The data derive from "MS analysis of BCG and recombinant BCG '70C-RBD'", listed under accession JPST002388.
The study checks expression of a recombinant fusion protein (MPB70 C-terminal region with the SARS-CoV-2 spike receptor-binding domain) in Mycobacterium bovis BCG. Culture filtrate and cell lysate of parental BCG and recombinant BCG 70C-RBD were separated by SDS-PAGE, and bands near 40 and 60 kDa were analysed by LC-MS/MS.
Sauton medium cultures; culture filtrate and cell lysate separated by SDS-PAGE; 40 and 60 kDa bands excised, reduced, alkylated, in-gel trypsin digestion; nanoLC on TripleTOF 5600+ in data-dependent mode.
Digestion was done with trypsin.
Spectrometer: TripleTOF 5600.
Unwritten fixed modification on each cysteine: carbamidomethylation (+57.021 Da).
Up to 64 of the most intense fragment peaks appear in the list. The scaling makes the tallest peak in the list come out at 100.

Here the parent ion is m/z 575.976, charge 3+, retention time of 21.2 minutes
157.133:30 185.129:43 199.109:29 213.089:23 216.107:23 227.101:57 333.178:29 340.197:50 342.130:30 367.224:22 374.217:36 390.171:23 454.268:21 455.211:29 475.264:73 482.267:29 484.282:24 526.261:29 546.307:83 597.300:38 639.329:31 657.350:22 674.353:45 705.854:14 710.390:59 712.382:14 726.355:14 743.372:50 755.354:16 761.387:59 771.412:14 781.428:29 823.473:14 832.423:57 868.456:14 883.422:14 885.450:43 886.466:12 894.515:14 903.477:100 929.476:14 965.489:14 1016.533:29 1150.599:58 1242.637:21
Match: ALLADPEIAASQATAQR (very strong)
PTMs: none
Formula: C73H124N22O26
Theoretical neutral mass: 1724.9057 Da
Bond coverage: 10 of 16
Interpreted peaks:
| m/z | ion |
|---|---|
| 157.133 | a2 |
| 185.129 | b2 |
| 213.089 | internal-DP |
| 342.130 | internal-DPE |
| 374.217 | y3 |
| 475.264 | y4 |
| 484.282 | b5 |
| 546.307 | y5 |
| 674.353 | y6 |
| 705.854 | y14-18^2 |
| 743.372 | y7-18 |
| 761.387 | y7 |
| 771.412 | y15^2 |
| 832.423 | y8 |
| 885.450 | y9-18 |
| 903.477 | y9 |
| 1016.533 | y10 |
| 1242.637 | y12 |